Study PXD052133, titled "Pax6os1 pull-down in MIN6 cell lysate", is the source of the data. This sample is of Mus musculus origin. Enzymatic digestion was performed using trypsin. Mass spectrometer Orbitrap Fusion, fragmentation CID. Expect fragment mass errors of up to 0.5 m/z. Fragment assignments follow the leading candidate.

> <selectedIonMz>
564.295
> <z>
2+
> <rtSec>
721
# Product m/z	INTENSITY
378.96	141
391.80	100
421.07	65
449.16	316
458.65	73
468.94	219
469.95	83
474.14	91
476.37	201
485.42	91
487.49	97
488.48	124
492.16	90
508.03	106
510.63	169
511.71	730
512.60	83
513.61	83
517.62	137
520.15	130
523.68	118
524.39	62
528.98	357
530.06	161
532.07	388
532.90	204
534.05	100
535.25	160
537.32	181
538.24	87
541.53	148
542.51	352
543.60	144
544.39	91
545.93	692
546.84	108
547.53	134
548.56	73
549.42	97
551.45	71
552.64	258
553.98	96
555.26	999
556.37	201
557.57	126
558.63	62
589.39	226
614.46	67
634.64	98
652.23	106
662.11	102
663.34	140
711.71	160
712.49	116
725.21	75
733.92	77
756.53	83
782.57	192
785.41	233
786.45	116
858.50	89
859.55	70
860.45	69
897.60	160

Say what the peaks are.
476.37	y3 +YQR[Label:13C(6)15N(4)]
589.39	y4 +I
782.57	y6 +GK[Label:13C(6)15N(2)]
897.60	y7 +D
449.16	y7++
555.26	parent-H2O++

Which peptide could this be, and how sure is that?
TEDGK[Label:13C(6)15N(2)]IYQR[Label:13C(6)15N(4)]
Confidence: 0.99

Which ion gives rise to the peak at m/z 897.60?
For m/z 897.60, the assignment is y7: the last 7 residues (DGKIYQR), charge 1+.

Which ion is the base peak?
m/z 555.26 is parent-H2O++: the whole peptide after loss of water.

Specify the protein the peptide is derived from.
Succinate dehydrogenase [ubiquinone] flavoprotein subunit, mitochondrial (Sdha, Q8K2B3), residues 163 to 171.